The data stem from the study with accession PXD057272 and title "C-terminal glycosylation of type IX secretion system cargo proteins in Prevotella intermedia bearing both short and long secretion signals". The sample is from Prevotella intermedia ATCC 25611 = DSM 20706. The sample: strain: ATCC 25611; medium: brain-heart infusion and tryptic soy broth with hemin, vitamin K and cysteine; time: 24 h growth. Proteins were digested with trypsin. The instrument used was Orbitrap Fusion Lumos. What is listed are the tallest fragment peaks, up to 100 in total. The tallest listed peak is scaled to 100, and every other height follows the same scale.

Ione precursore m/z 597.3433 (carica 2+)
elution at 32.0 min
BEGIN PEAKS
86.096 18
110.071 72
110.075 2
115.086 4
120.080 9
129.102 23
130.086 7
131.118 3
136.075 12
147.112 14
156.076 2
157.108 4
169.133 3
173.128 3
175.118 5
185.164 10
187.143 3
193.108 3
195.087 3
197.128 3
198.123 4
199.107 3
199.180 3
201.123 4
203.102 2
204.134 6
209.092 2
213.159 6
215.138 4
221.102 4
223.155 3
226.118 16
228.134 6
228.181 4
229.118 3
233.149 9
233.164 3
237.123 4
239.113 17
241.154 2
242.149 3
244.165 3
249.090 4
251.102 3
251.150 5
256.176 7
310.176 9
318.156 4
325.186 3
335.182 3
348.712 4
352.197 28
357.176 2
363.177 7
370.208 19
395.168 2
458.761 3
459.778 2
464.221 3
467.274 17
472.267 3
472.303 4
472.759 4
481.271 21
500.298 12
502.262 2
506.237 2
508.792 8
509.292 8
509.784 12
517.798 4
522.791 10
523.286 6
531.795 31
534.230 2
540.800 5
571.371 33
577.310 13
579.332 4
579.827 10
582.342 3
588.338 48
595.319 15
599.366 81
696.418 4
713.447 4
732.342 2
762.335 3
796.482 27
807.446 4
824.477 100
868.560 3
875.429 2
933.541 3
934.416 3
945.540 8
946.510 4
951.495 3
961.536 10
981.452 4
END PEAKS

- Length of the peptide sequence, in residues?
  The peptide has 10 residues.

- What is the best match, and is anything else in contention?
  RVPFVPQHTL
Certainty: 99%

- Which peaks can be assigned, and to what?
  233.149 = y2 | 370.208 = y3 | 595.319 = y5 | 256.176 = b2 | 500.298 = b4 | 599.366 = b5 | 696.418 = b6 | 348.712 = b6^2 | 824.477 = b7 | 961.536 = b8 | 481.271 = b8^2 | 531.795 = b9^2 | 215.138 = y2-18 | 352.197 = y3-18 | 577.310 = y5-18 | 582.342 = b5-17 | 807.446 = b7-17 | 472.267 = b8-18^2 | 472.759 = b8-17^2 | 522.791 = b9-18^2 | 523.286 = b9-17^2 | 228.181 = a2 | 472.303 = a4 | 571.371 = a5 | 796.482 = a7 | 933.541 = a8 | 588.338 = prec-18^2 | 169.133 = internal VP-28 | 197.128 = internal VP | 198.123 = internal PQ-28 | 221.102 = internal HT-18 | 226.118 = internal PQ | 239.113 = internal HT | 325.186 = internal VPQ | 363.177 = internal PQH | 464.221 = internal PQHT | 86.096 = imm. L/I | 110.071 = imm. H | 120.080 = imm. F

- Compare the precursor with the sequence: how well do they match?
  The calculated m/z is 597.3431, so the error is +0.3 ppm.

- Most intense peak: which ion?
  At m/z 824.477: b7, corresponding to the first 7 residues (RVPFVPQ), charge 1+.

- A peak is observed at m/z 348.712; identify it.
  The signal at m/z 348.712 corresponds to b6^2, namely the first 6 residues (RVPFVP), charge 2+.